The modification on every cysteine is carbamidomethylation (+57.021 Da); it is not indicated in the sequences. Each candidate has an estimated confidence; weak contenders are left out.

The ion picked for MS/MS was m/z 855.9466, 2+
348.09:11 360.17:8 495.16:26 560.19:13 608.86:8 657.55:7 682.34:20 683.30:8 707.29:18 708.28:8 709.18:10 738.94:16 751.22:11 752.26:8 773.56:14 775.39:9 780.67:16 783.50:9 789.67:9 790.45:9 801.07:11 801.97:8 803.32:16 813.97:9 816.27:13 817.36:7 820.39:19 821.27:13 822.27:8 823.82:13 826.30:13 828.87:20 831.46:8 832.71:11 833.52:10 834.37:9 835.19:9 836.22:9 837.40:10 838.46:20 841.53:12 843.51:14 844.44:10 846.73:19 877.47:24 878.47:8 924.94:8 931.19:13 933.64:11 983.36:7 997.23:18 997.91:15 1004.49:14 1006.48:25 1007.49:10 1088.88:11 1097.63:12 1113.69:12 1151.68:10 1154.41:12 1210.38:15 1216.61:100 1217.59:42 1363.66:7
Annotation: y3+ (360.17) | y5+ (560.19) | y6+ (707.29) | y7+ (820.39) | y8+ (877.47) | y9+ (1006.48) | y11+ (1216.61) | y11++ (608.86) | y12+ (1363.66) | y12++ (682.34) | y13++ (738.94) | b3+ (348.09) | b4+ (495.16) | b9+ (1004.49) | b7-H2O+ (816.27) | y6+ isotope (708.28) | y8+ isotope (878.47) | y9+ isotope (1007.49) | y11+ isotope (1217.59)
Call: SFLM(+15.99)PIEGIFSIQGR
Match probability: 0.99
Modified residues: oxidation on M4 | Chemical formula: C78H123N19O22S | Monoisotopic mass: 1709.8811 Da | Precursor error: -1.4 ppm | Intensity explained: 43% | Bond coverage: 9 of 14 | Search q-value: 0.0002 | Order not shown by the fragments: S1-F2, P5-I6, S11-I12, Q13-R15

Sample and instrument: Digested with trypsin. Fragmentation used: CID. The fragment scans are low resolution (about ±0.5 m/z).